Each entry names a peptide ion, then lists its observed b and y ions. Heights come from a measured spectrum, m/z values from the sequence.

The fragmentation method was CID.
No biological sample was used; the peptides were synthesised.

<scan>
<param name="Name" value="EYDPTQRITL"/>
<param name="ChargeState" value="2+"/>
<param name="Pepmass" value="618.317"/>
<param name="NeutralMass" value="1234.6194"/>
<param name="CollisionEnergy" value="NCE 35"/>
<mass>233.150 293.113 315.700 346.234 408.140 414.751 445.704 472.264 502.335 505.193 552.770 553.796 606.241 630.393 731.441 734.299 828.494 890.400 943.521 1003.484 1104.532</mass>
<I>319 29 43 58 58 362 14 261 203 58 1000 493 87 58 101 29 377 29 275 246 43</I>
<ann>"y2" "b2" "y5++" "y3" "b3" "y7++" "b7++" "y8++" "y4" "b4" "b9++" "y9++" "b5" "y5" "y6" "b6" "y7" "b7" "y8" "b8" "b9"</ann>
</scan>

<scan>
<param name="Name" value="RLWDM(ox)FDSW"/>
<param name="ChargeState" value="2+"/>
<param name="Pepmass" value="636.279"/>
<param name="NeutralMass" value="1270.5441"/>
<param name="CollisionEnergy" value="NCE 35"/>
<mass>205.097 270.192 292.129 359.671 407.156 433.205 456.272 490.718 534.234 554.225 571.299 701.260 718.334 816.287 865.403 980.429 1002.366 1067.462</mass>
<I>370 40 340 20 80 10 220 110 1000 190 170 90 280 100 220 500 40 950</I>
<ann>"y1" "b2" "y2" "b5++" "y3" "b6++" "b3" "b7++" "b8++" "y4" "b4" "y5" "b5" "y6" "b6" "b7" "y7" "b8"</ann>
</scan>

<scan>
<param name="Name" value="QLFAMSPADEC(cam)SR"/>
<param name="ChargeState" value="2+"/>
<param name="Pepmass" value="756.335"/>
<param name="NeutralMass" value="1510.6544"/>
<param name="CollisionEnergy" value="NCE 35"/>
<mass>242.150 262.151 389.218 422.182 460.255 461.190 526.710 551.224 562.229 591.296 635.763 666.251 678.328 692.305 737.288 834.341 846.418 921.373 961.445 1052.414 1090.487 1123.451 1250.518 1270.519</mass>
<I>35 12 106 47 59 24 24 118 35 153 106 71 165 71 47 977 12 1000 35 329 12 235 12 247</I>
<ann>"b2" "y2" "b3" "y3" "b4" "y8++" "y9++" "y4" "y10++" "b5" "y11++" "y5" "b6" "y12++" "y6" "y7" "b8" "y8" "b9" "y9" "b10" "y10" "b11" "y11"</ann>
</scan>

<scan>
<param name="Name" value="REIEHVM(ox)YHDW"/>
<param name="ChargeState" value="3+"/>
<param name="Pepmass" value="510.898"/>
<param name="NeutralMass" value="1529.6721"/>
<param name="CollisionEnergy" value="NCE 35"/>
<mass>205.097 286.151 320.124 333.172 382.706 384.145 399.235 433.679 456.224 457.183 502.208 528.278 537.755 606.285 620.246 623.271 663.798 665.337 687.793 764.405 767.282 866.350 911.440 1074.504</mass>
<I>191 29 382 632 235 29 59 294 176 103 162 250 118 573 59 29 1000 426 29 73 191 103 44 59</I>
<ann>"y1" "b2" "y2" "b5++" "b6++" "y5++" "b3" "y6++" "b7++" "y3" "y7++" "b4" "b8++" "b9++" "y4" "y9++" "b10++" "b5" "y10++" "b6" "y5" "y6" "b7" "b8"</ann>
</scan>

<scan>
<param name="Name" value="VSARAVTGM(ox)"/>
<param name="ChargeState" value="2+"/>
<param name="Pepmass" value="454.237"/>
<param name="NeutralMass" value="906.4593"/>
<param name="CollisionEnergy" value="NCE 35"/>
<mass>166.053 187.108 223.075 324.122 361.187 371.714 404.703 414.246 423.191 485.283 494.228 584.352 650.329 685.399 721.366 742.421 808.398</mass>
<I>280 60 310 680 20 50 50 80 50 60 40 1000 40 490 190 240 90</I>
<ann>"y1" "b2" "y2" "y3" "y7++" "b8++" "y8++" "b4" "y4" "b5" "y5" "b6" "y6" "b7" "y7" "b8" "y8"</ann>
</scan>

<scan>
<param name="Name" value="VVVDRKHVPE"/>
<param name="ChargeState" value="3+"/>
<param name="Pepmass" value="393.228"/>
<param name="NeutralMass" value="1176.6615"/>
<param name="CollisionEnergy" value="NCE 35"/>
<mass>148.060 199.144 245.113 344.182 383.222 440.735 467.285 481.241 490.270 515.811 539.804</mass>
<I>10 80 60 30 50 20 60 40 1000 30 140</I>
<ann>"y1" "b2" "y2" "y3" "y6++" "y7++" "b8++" "y4" "y8++" "b9++" "y9++"</ann>
</scan>